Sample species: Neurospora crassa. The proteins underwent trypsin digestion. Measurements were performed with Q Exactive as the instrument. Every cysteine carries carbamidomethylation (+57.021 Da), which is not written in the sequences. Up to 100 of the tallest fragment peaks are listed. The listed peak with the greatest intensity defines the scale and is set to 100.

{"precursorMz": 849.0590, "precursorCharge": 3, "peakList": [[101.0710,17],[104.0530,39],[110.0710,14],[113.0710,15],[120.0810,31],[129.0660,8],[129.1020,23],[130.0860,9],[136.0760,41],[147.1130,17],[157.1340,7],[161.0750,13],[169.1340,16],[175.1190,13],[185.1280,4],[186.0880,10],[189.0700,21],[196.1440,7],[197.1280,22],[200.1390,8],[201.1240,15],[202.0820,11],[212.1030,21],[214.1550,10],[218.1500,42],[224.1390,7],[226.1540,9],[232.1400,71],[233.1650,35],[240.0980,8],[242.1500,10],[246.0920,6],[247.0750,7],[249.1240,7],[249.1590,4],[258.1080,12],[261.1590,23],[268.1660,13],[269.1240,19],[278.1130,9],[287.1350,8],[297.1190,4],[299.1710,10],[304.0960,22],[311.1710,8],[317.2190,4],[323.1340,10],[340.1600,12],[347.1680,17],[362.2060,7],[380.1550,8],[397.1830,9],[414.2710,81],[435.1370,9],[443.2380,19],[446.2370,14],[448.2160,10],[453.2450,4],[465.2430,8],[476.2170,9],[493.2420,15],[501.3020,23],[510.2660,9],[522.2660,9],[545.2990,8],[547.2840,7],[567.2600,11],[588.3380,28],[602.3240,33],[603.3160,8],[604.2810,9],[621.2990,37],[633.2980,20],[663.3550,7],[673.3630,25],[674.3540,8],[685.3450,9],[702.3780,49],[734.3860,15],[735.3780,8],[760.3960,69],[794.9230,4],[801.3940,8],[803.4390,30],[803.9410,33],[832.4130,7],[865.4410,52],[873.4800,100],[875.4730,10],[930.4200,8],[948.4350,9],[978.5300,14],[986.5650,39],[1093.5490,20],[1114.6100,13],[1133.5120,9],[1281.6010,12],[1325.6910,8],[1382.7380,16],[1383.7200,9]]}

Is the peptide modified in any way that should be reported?
No, none to report.

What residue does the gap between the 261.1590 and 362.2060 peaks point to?
The residue mass of threonine (T) is 101.0477, which matches the gap of 101.0470.

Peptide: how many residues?
24 residues in total.

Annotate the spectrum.
101.0710: immonium Q, 104.0530: immonium M, 120.0810: immonium F, 129.1020: y1-H2O, 130.0860: y1-NH3, 136.0760: immonium Y, 147.1130: y1, 200.1390: y2-H2O, 201.1240: y2-NH3, 218.1500: y2, 233.1650: a2, 242.1500: y5-H2O++, 246.0920: int. GMG, 261.1590: b2, 268.1660: int. PVA, 269.1240: int. TGQ-H2O, 287.1350: int. TGQ, 304.0960: int. GMD, 317.2190: y3, 362.2060: b3, 414.2710: y4, 435.1370: int. MGMD, 501.3020: y5, 547.2840: b5, 588.3380: y6, 604.2810: y11-NH3++, 685.3450: y7-NH3, 702.3780: y7, 801.3940: b8-H2O, 865.4410: y8, 930.4200: b9-H2O, 948.4350: b9, 978.5300: y9, 1093.5490: y10, 1133.5120: b11, 1281.6010: y12

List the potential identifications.
IFTGQGSQEQGMGMDLYNSSPVAK, 99%

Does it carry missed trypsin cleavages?
Count: 0.

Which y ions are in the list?
y1, y2, y3, y4, y5, y6, y7, y8, y9, y10 and y12.